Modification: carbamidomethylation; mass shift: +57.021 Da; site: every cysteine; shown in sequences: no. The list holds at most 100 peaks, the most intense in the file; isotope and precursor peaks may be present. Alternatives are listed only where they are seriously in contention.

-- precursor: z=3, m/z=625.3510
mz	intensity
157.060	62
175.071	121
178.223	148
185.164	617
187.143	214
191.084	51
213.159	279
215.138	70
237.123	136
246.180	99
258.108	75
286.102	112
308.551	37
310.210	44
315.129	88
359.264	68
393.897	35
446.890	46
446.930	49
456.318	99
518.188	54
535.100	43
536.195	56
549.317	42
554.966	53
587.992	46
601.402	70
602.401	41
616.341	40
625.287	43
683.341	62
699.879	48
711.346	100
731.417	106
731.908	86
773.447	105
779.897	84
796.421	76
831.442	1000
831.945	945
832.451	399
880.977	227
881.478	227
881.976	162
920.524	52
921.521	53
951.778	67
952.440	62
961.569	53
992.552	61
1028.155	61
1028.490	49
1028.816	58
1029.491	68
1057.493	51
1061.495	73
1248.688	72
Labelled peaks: 359.264: y3; 601.402: y5; 773.447: y7; 920.524: y8; 1248.688: y11; 831.442: y15²⁺; 880.977: y16²⁺; 213.159: b2; 616.341: y11-NH3²⁺; 185.164: a2; 315.129: int. AEN; 602.401: y5 13C; 831.945: y15²⁺ 13C; 832.451: y15²⁺ 13C2; 881.478: y16²⁺ 13C; 881.976: y16²⁺ 13C2; 921.521: y8 13C
First choice: IVAENVEKAFGDNKVLK
Reliability: high, 99%
Formula: C84H140N22O26
Mass error: +0.1 ppm
Matched intensity: 61%
Protein: ABC transporter, ATP-binding protein (MSMEG_6309, A0R5T8)
Protein positions: 9-25
Measured neutral mass: 1873.031 Da

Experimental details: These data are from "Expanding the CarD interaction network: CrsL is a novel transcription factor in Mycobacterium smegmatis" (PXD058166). The biological source of the sample is Mycolicibacterium smegmatis. Recorded for this sample: material: cells; genotype: wild type (untagged); time: stationary phase (24 h); medium: Middlebrook 7H9 with 0.2% glycerol and 0.05% Tween 80; extract: anti-FLAG immunoprecipitation eluate. Proteolysis: trypsin. Instrument: Orbitrap Fusion Lumos, HCD.